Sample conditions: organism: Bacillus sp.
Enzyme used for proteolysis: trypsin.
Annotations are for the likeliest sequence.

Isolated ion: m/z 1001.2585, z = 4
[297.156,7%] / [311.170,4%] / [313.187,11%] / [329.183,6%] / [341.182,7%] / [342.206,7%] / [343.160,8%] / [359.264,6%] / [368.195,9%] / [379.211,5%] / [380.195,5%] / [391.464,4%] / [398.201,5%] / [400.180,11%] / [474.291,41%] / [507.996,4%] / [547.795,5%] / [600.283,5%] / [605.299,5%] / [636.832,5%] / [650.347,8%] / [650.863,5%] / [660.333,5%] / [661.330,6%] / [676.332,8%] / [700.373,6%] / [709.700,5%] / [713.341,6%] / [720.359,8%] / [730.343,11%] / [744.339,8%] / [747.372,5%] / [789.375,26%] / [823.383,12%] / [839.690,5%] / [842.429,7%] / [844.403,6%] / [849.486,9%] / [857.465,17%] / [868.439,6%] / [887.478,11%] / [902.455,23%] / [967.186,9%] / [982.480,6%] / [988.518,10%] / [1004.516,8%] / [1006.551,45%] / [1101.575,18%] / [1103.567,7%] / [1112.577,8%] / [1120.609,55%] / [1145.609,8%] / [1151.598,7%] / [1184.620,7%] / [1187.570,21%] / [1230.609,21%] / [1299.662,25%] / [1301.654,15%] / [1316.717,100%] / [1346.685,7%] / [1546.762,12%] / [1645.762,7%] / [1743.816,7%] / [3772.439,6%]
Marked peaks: y(3) +VLK at 359.264 | y(4) +D at 474.291 | y(9) at 1006.551 | y(10) +N at 1120.609 | y(12) +PV at 1316.717 | y(22)++ at 1101.575 | b(8) at 823.383 | b(11) +VHQ at 1187.570 | y(10)-NH3 at 1103.567 | y(12)-NH3++ at 650.347 | y(27)-NH3++ at 1299.662 | b(4)-H2O at 341.182 | b(6)-H2O at 605.299 | int(PVN) at 311.170 | int(QLS) at 329.183 | int(IGGD) at 343.160 | int(PVNG) at 368.195 | int(HQL) at 379.211
Rank 1: SGTLTYEAVHQLSEAGVGQSTAVGIGGDPVNGTNFIDVLK (60%)
Precursor neutral mass: 4001.005 Da